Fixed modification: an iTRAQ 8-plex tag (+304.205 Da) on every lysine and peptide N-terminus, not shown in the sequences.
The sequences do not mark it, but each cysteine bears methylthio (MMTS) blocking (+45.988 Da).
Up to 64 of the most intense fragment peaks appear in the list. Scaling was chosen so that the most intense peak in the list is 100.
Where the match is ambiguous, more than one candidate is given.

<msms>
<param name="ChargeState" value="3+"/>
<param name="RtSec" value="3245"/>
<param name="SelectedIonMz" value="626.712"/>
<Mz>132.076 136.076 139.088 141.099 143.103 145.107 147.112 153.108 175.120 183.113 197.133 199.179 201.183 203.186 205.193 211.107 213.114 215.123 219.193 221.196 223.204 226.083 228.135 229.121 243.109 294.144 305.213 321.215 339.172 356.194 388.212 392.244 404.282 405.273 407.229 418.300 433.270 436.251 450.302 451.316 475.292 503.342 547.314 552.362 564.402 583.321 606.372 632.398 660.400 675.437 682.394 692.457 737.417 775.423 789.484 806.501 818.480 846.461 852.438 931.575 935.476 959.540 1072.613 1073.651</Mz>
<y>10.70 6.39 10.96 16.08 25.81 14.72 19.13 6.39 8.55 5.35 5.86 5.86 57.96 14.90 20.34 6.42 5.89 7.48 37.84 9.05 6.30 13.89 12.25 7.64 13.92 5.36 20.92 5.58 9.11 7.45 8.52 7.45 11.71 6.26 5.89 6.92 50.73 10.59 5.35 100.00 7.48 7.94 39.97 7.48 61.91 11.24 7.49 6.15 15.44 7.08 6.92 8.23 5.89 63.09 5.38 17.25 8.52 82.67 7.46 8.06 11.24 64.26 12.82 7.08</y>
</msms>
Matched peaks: 228.135 = NL internal, 243.109 = NQ internal, 305.213 = intact tag, 356.194 = LNQ internal, 405.273 = a1, 433.270 = b1, 451.316 = y1, 547.314 = b2, 552.362 = y7^2, 564.402 = y2, 632.398 = a3, 660.400 = b3, 675.437 = y3-NH3, 692.457 = y3, 775.423 = b4, 789.484 = y4-NH3, 806.501 = y4, 846.461 = b5, 959.540 = b6, 1072.613 = b7
Proposed sequence: QNLDALLNQLK - confident
PTMs: only the fixed ones
Intensity explained: 55%
Backbone bonds with an ion: 10 of 10
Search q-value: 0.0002
Observed mass: 1877.114 Da

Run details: Sample origin: Homo sapiens. Conditions of this sample: strain: Calu-3; material: cells. The digest was prepared with trypsin. Instrument for these spectra: TripleTOF 5600.